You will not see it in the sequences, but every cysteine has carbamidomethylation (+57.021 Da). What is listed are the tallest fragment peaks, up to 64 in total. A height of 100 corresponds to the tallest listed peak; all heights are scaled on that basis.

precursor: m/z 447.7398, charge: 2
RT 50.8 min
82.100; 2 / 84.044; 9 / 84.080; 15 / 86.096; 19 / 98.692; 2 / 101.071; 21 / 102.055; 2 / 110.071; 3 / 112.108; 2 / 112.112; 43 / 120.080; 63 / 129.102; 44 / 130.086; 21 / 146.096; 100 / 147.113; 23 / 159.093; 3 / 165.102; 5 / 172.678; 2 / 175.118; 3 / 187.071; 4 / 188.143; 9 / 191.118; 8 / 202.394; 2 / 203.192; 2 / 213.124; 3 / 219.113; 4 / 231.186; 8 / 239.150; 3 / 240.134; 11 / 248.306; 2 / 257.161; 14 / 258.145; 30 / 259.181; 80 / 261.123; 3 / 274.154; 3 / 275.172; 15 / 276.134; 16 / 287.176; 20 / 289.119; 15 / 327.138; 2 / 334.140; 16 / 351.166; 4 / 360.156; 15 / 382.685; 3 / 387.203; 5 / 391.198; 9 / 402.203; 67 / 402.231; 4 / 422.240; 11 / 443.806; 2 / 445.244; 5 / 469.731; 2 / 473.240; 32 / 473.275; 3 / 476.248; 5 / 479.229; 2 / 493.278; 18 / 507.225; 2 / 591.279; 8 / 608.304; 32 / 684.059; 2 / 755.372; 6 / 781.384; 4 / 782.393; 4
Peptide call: (+26.02)-IFDAFQK (0.90)
Calculated monoisotopic mass: 893.4647 Da | Backbone bonds with an ion: 6 of 6 | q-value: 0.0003
What each peak is: immonium Q-NH3 (84.044) | immonium K-NH3 (84.080) | immonium L/I (86.096) | immonium Q (101.071) | a1 (112.112) | immonium F (120.080) | y1-H2O (129.102) | y1-NH3 (130.086) | y1 (147.113) | int(DA) (187.071) | int(AF-CO) (191.118) | int(AF) (219.113) | y2-H2O (257.161) | y2-NH3 (258.145) | a2 (259.181) | y2 (275.172) | int(FQ) (276.134) | b2 (287.176) | int(FDA) (334.140) | b3 (402.203) | y3 (422.240) | a4 (445.244) | b4 (473.240) | y4-NH3 (476.248) | y4 (493.278) | y5-NH3 (591.279) | y5 (608.304) | y6 (755.372)

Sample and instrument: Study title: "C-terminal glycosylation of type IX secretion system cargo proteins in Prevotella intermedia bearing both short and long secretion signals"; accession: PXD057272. The sample was sourced from Prevotella intermedia ATCC 25611 = DSM 20706. Experimental condition: strain: ATCC 25611; medium: brain-heart infusion and tryptic soy broth with hemin, vitamin K and cysteine; time: 24 h growth. Proteolysis: trypsin. Acquired on Orbitrap Fusion Lumos.